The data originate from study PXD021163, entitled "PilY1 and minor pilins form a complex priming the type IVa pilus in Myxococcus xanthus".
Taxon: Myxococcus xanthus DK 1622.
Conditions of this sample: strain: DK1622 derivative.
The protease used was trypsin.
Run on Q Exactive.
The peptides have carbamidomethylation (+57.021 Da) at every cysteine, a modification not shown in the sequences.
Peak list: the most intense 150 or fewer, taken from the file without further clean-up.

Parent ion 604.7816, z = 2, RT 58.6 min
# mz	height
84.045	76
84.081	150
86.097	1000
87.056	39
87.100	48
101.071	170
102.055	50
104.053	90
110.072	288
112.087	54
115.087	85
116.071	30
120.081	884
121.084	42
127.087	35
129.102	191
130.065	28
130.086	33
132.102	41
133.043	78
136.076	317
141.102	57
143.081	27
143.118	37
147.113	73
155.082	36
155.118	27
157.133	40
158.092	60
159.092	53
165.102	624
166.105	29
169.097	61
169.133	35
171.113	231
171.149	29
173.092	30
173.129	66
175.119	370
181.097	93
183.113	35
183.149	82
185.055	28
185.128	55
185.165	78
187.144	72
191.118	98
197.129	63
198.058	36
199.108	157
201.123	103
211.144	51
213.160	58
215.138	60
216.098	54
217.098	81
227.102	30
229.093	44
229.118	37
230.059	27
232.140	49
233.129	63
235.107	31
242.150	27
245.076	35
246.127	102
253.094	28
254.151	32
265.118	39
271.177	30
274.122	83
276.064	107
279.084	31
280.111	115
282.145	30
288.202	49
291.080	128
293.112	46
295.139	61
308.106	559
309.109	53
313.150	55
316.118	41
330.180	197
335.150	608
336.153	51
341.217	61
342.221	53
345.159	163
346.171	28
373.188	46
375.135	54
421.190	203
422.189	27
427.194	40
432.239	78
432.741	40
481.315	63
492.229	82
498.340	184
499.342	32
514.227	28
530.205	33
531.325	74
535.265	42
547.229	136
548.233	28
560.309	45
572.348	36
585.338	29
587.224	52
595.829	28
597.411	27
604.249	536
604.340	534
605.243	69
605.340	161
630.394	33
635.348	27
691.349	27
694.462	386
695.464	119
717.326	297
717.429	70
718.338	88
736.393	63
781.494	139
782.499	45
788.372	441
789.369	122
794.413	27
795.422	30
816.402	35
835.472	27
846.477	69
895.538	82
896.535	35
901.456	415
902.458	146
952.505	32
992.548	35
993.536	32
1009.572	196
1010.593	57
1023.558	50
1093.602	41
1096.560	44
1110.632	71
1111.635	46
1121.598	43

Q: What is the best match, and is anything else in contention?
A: FCLALGPDCR
How sure: firm
Other contenders: none

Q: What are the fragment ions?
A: L/I immonium at 86.097, L/I immonium 13C at 87.100, R-NH3 immonium at 112.087, F immonium at 120.081, F immonium 13C at 121.084, GP-CO internal at 127.087, C(cam) immonium at 133.043, LG-CO internal at 143.118, GP internal at 155.082, LA-CO internal at 157.133, y1-NH3 at 158.092, LG internal at 171.113, y1 at 175.119, LA internal at 185.128, ALG internal at 242.150, CL-CO internal at 246.127, CL internal at 274.122, DC internal at 276.064, a2 at 280.111, b2 at 308.106, b2 13C at 309.109, y2 at 335.150, y2 13C at 336.153, CLA internal at 345.159, b3 at 421.190, b3 13C at 422.189, b4 at 492.229, y4-NH3 at 530.205, y4 at 547.229, y4 13C at 548.233, y5-NH3 at 587.224, y7 at 788.372, y7 13C at 789.369, y8 at 901.456, y8 13C at 902.458